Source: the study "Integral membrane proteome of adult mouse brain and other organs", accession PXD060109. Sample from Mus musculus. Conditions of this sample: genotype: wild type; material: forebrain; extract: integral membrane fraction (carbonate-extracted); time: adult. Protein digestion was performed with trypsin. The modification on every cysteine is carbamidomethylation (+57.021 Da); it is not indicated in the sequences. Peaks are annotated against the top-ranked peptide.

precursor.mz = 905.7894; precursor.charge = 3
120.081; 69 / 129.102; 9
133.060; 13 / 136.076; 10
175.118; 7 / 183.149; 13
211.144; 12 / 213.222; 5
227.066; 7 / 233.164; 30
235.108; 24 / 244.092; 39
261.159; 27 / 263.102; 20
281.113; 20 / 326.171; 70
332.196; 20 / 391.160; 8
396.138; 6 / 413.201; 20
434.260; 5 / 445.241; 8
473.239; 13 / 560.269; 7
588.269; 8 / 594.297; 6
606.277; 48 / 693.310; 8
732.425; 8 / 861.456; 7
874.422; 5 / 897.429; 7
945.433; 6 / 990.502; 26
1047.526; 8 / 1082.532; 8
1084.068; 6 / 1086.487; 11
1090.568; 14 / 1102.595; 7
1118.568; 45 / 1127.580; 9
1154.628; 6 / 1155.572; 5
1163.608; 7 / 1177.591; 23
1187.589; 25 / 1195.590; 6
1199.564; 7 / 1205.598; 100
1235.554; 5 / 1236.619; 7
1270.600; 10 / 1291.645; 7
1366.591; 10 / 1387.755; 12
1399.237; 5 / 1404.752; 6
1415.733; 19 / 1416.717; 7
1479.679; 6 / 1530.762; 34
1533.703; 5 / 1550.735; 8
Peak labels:
434.260	y4
1154.628	y10
1404.752	y12
1084.068	y18(2+)
1127.580	y19(2+)
1236.619	y21(2+)
244.092	b2
391.160	b3
129.102	y1-H2O
1118.568	y19-H2O(2+)
1291.645	y22-H2O(2+)
227.066	b2-NH3
120.081	imm F
Top hit: DQFASFSQLTWLHLDHNQISTVK (prob. 90%)
Modifications: none; Formula: C123H183N33O37; Calculated mass: 2714.3453 Da; Precursor mass error: +0.4 ppm; Bonds covered: 7 of 22; Protein match: Leucine-rich repeat transmembrane neuronal protein 2 (Lrrtm2, Q8BGA3); Organism: Mus musculus; Residues the ladder does not order: D1-Q2, F6-W11, L12-H13, L14-I19, S20-K23
Looks chimeric with: FLALMREEGASPLDFD, charge 2, m/z 905.94; its peaks: b2 261.159, y2 281.113, b3 332.196, y3 396.138, y5 606.277, y6 693.310, b6 732.425, b8 990.502, b9 1047.526, b11 1205.598, y11 1235.554, y12 1366.591, b13 1415.733, y13 1479.679, b14 1530.762